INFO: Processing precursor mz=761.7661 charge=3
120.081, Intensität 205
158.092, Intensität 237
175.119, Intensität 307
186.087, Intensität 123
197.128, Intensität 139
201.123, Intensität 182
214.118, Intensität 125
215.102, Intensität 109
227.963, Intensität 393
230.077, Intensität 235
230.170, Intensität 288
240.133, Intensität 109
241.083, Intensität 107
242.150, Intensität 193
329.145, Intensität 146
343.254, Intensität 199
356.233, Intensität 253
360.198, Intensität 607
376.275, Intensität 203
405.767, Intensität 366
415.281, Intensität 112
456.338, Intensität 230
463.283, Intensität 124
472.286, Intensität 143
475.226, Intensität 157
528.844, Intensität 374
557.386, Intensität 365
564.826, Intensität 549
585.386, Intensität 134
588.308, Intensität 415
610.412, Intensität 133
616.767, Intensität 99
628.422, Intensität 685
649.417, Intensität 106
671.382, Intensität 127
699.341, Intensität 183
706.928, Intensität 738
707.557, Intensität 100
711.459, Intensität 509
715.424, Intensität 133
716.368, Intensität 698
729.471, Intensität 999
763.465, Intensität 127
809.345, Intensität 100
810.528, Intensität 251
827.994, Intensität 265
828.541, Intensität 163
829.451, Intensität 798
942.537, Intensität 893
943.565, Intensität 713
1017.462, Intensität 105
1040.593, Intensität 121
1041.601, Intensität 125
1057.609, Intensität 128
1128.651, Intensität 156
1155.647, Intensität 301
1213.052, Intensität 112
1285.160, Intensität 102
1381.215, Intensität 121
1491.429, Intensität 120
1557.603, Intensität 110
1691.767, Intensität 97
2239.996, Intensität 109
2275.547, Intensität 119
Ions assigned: 158.092 [y1-NH3], 175.119 [y1], 186.087 [NA internal], 201.123 [TV internal], 214.118 [NV internal], 215.102 [VD internal], 230.077 [DN internal], 230.170 [cleaved tag], 242.150 [LQ internal], 329.145 [VDN internal], 343.254 [b1], 360.198 [y3], 456.338 [b2], 475.226 [y4], 557.386 [b3], 588.308 [y5], 610.412 [b4-H2O], 628.422 [b4], 699.341 [y6-NH3], 711.459 [b5-H2O], 716.368 [y6], 729.471 [b5], 810.528 [b6-H2O], 828.541 [b6], 829.451 [y7], 942.537 [y8], 943.565 [b7], 1041.601 [y9], 1057.609 [b8], 1128.651 [b9], 1155.647 [y10]
Peptide call: (tmt)-ILTATVDNANVLLQIDNAR
Conf.: 0.99
Modified residues: a TMT 6/10/11-plex tag on the N-terminus
Formula: C96[13C]4H172N27[15N]O32
Calculated monoisotopic mass: 2282.2797 Da
Precursor mass error: -1.4 ppm
Backbone bonds with an ion: 17 of 18
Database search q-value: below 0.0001
Organism: Homo sapiens
Observed mass: 2282.276 Da

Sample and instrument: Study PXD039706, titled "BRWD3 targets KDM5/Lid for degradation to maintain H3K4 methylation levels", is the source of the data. The sample was taken from Drosophila melanogaster. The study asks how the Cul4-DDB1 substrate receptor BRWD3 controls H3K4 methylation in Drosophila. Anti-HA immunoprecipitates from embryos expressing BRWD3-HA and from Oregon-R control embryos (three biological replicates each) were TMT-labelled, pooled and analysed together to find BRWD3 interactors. Recorded for this sample: material: embryos; time: 18-24 h after egg laying; extract: anti-HA immunoprecipitation; mixed conditions: BRWD3-HA IP and Oregon-R control IP, 3 replicates each. Protease for the digest: trypsin. Precursors were fragmented using HCD; instrument: Orbitrap Fusion.